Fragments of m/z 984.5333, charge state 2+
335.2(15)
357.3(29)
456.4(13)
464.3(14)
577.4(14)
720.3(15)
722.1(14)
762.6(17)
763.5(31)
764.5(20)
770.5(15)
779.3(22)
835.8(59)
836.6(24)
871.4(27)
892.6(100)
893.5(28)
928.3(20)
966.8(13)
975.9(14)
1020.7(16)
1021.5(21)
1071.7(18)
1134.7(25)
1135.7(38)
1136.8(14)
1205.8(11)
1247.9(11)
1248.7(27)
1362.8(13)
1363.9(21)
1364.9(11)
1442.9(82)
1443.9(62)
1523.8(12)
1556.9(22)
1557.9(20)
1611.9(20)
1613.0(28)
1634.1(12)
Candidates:
1) (cam)-GIIANPNC(cam)STIQSVVPLK 0.35
Measured neutral mass: 1967.052 Da
Peak identities:
335.2(15) ?
357.3(29) y3
456.4(13) y4
464.3(14) ?
577.4(14) ?
720.3(15) b7-NH3
722.1(14) y13^2+
762.6(17) ?
763.5(31) ?
764.5(20) ?
770.5(15) y7
779.3(22) y14^2+
835.8(59) ?
836.6(24) ?
871.4(27) y16^2+
892.6(100) ?
893.5(28) ?
928.3(20) ?
966.8(13) ?
975.9(14) p-H2O^2+
1020.7(16) ?
1021.5(21) ?
1071.7(18) y10
1134.7(25) ?
1135.7(38) ?
1136.8(14) ?
1205.8(11) ?
1247.9(11) ?
1248.7(27) ?
1362.8(13) ?
1363.9(21) ?
1364.9(11) ?
1442.9(82) y13
1443.9(62) y13 isotope
1523.8(12) ?
1556.9(22) y14
1557.9(20) y14 isotope
1611.9(20) b15
1613.0(28) ?
1634.1(12) ?

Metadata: The sample is from Staphylococcus aureus subsp. aureus str. Newman. Peptides were generated by digestion with trypsin. Precursor fragmentation: CID. Expect fragment mass errors of up to 0.5 m/z.